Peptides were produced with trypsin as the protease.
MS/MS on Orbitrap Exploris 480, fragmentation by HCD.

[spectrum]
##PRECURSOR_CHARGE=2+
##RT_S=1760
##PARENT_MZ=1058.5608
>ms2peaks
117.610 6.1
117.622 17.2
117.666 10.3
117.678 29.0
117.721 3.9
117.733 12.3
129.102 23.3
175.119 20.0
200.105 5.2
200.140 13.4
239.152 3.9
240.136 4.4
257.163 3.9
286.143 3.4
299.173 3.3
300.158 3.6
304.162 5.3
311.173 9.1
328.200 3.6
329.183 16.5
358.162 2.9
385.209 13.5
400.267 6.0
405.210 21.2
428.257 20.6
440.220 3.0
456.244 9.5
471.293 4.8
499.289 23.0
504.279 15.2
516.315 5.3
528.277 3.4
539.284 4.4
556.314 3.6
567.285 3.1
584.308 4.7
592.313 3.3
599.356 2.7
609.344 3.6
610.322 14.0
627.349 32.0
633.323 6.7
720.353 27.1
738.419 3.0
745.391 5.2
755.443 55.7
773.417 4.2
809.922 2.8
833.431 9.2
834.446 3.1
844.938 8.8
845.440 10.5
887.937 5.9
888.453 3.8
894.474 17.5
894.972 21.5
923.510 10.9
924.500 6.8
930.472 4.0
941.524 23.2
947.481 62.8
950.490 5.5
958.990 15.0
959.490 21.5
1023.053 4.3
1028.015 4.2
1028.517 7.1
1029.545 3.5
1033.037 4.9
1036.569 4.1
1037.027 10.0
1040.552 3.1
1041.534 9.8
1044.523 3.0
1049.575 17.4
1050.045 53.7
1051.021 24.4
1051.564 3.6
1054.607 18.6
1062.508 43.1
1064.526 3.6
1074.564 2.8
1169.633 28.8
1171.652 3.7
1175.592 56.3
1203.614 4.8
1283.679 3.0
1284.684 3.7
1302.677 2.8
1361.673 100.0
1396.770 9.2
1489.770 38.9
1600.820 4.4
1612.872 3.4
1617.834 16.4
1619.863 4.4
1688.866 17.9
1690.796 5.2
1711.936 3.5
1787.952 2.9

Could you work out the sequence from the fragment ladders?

The precursor has m/z 1058.5608 and charge 2+, which gives a neutral mass of 2115.107 Da.

y series, read from the C-terminus, starting from water plus a proton (19.018):
y1 175.119: +156.101 = R
y2 304.162: +129.043 = E
y3 405.210: +101.048 = T
y4 504.279: +99.069 = V
y5 633.323: +129.044 = E
y6 720.353: +87.030 = S
y7 833.431: +113.078 = L/I
y8 947.481: +114.050 = N
y9 1062.508: +115.027 = D
y10 1175.592: +113.084 = L/I
y11 1361.673: +186.081 = W
y12 1489.770: +128.097 = K
y13 1617.834: +128.064 = Q
y14 1688.866: +71.032 = A
MH+ exceeds the last y ion by 427.25, corresponding to a gap, left open

From the N-terminus, the b series, with one proton (1.007) as its origin:
b2 200.140: +199.133 = a mass that would fit A + K
b3 329.183: +129.043 = E
b5 499.289: +170.106 = a mass that would fit A + V, or G + L/I
b6 627.349: +128.060 = Q
b7 755.443: +128.094 = K
b8 941.524: +186.081 = W
b9 1054.607: +113.083 = L/I
b10 1169.633: +115.026 = D
b11 1283.679: +114.046 = N
b12 1396.770: +113.091 = L/I

Given the precursor mass, the b ion at 329.183 and the y ion at 1688.866 break bonds that are 99.07 apart: V

That gives [199.133]EVAQKWLDNLSEVTER; these steps do not settle the rest. Mass does not tell L from I, so L stands for either.

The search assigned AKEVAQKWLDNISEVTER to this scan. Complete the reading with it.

199.133 = AK (calculated 199.132)
Total: 2115.096 Da calculated, 2115.107 Da from the precursor.

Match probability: 99%
Peak assignments: 175.12 y1 | 304.16 y2 | 405.21 y3 | 504.28 y4 | 633.32 y5 | 720.35 y6 | 833.43 y7 | 947.48 y8 | 1062.51 y9 | 1175.59 y10 | 1361.67 y11 | 1489.77 y12 | 745.39 y12 2+ | 1617.83 y13 | 1688.87 y14 | 844.94 y14 2+ | 894.47 y15 2+ | 958.99 y16 2+ | 200.14 b2 | 329.18 b3 | 499.29 b5 | 627.35 b6 | 755.44 b7 | 941.52 b8 | 1054.61 b9 | 1169.63 b10 | 1283.68 b11 | 1396.77 b12 | 311.17 b3-H2O | 610.32 b6-NH3 | 738.42 b7-NH3 | 923.51 b8-H2O | 924.50 b8-NH3 | 471.29 a5 | 599.36 a6 | 1050.05 prec-NH3 2+ | 200.11 int(AQ) | 257.16 int(QK) | 299.17 int(VAQ) | 300.16 int(EVA) | 328.20 int(AQK) | 456.24 int(LDNI) | 845.44 y14 2+ isotope | 894.97 y15 2+ isotope | 959.49 y16 2+ isotope | 1284.68 b11 isotope